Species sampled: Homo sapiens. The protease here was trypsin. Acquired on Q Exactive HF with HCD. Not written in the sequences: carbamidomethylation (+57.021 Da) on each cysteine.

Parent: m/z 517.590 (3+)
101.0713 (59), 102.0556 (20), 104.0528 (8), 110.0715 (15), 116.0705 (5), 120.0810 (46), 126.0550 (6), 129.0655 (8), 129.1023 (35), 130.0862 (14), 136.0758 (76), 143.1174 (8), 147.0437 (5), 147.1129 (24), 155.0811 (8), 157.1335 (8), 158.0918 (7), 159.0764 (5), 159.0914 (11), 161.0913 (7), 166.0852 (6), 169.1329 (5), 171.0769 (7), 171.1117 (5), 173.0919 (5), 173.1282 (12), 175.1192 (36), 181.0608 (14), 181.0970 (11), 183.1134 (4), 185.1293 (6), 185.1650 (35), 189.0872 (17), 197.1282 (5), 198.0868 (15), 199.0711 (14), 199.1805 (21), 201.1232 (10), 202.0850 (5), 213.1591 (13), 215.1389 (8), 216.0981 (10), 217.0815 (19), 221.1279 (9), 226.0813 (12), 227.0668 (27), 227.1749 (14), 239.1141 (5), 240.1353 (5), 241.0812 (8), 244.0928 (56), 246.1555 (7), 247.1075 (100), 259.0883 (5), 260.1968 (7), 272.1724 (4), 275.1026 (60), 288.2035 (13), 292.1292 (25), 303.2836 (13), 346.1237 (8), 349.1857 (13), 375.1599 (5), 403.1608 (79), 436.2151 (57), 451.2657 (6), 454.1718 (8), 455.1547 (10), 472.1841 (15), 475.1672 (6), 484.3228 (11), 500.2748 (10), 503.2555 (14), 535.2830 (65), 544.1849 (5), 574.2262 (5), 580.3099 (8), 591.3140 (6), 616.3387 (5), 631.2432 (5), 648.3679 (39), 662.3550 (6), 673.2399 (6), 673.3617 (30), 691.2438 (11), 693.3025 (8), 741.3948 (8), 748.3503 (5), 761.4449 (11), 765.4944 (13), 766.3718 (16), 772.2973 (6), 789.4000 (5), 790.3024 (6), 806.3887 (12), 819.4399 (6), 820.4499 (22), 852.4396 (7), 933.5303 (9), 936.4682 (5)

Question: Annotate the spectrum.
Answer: immonium E (102.0556) | y1-NH3 (158.0918) | y1 (175.1192) | a2 (189.0872) | b2-H2O (199.0711) | b2 (217.0815) | y3 (349.1857) | y4 (436.2151) | y5 (535.2830) | b5-H2O (544.1849) | y6 (648.3679) | b6-H2O (673.2399) | b6 (691.2438) | y7 (761.4449) | b7-H2O (772.2973) | b7 (790.3024)

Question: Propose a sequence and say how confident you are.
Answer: {"SESEEEVLLVSSSR": "99%"}
Another precursor seems to contribute: HTLVEADIGIQAER, 3+, precursor 517.94. Ions: b2 (239.1141) | b4 (451.2657) | y4 (503.2555) | b5 (580.3099) | y5 (616.3387) | y6 (673.3617) | b7 (766.3718)